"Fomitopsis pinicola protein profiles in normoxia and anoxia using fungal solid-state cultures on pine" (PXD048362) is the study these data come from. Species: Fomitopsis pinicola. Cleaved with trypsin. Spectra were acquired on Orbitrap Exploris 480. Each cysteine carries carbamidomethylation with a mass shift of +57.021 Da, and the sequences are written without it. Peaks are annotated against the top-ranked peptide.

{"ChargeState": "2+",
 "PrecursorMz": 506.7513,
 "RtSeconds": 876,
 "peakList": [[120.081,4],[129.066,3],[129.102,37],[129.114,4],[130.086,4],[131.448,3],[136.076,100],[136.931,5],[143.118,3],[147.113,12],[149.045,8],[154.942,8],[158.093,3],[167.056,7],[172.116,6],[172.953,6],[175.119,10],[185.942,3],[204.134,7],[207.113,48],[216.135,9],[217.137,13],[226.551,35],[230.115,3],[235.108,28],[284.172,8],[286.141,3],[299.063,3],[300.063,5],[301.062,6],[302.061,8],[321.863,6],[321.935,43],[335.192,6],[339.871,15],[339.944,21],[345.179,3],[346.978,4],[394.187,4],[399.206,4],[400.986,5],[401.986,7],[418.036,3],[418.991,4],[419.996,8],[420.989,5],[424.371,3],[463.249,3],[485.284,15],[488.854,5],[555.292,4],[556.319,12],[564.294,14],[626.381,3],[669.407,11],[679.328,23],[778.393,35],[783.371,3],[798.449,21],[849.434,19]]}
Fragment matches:
mz,ion
129.10,y1-H2O
130.09,y1-NH3
136.08,Y immonium
147.11,y1
207.11,a2
230.12,internal TQ
235.11,b2
286.14,internal AVD
335.19,y3
463.25,y4
564.29,y5
679.33,y6
778.39,y7
849.43,y8
Candidate: YAVDTQSTK [99%]
Mods: none
Calculated monoisotopic mass: 1011.4873 Da
Precursor error: +0.7 ppm
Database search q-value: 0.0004
From protein: NAD-binding protein (FOMPIDRAFT_79861, S8F5T6)
Observed mass: 1011.488 Da
Order taken from the database: S7-T8